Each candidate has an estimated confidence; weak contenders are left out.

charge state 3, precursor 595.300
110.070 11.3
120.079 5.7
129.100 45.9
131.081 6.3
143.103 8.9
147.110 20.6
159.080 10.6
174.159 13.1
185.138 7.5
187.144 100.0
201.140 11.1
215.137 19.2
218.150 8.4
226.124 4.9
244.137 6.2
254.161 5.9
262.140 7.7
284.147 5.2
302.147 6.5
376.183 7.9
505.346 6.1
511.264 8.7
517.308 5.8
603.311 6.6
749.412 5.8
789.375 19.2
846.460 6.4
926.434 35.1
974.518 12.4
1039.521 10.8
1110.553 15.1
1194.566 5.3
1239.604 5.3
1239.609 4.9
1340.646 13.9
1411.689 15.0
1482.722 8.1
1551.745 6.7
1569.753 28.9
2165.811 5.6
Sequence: TLSAATEALHADNINDK - 99%
PTMs: none | Calculated monoisotopic mass: 1782.8748 Da | Share of listed intensity explained: 62% | Bond coverage: 13 of 16 | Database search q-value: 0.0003 | Measured neutral mass: 1782.878 Da | Residues whose order the peaks leave open: T1-L2, A11-D12, N13-I14
Fragment annotation:
110.07  imm. H
147.11  y1
187.14  a2
215.14  b2
262.14  y2
376.18  y3
603.31  y5
789.38  y7
926.43  y8
1039.52  y9
1110.55  y10
1239.60  y11
1340.65  y12
1411.69  y13
1482.72  y14
1551.75  y15-H2O
1569.75  y15

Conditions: Digestion enzyme: trypsin.